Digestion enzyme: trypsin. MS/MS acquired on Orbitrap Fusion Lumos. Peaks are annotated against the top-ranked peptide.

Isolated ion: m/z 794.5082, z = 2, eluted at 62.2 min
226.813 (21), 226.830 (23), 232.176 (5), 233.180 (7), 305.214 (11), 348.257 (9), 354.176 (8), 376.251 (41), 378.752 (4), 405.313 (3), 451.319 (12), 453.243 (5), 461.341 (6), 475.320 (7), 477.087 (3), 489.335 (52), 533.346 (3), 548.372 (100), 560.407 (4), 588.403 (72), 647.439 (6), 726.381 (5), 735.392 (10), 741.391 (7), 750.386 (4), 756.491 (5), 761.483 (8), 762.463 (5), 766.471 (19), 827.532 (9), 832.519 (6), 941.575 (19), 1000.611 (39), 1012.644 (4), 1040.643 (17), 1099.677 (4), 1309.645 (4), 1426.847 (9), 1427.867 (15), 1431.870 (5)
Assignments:
451.32 y1
548.37 y2
647.44 y3
761.48 y4
832.52 y5
1000.61 y7
1099.68 y8
376.25 b1
489.34 b2
588.40 b3
756.49 b5
827.53 b6
941.58 b7
1040.64 b8
348.26 a1
461.34 a2
560.41 a3
1012.64 a8
354.18 int(PAAN)
453.24 int(PAANV)
305.21 cleaved tag
Candidate sequences:
#1 [TMTpro]-AIVPAANVPK[TMTpro]: 0.99
Modified residues: a TMTpro tag on the N-terminus and a TMTpro tag on K10 | Formula: C61[13C]14H128N14[15N]4O18 | Calculated mass: 1587.0005 Da | Precursor mass error: +0.8 ppm | Intensity explained: 73% | Bonds covered: 8 of 9 | Observed mass: 1587.002 Da | Residues the ladder does not order: P4-A5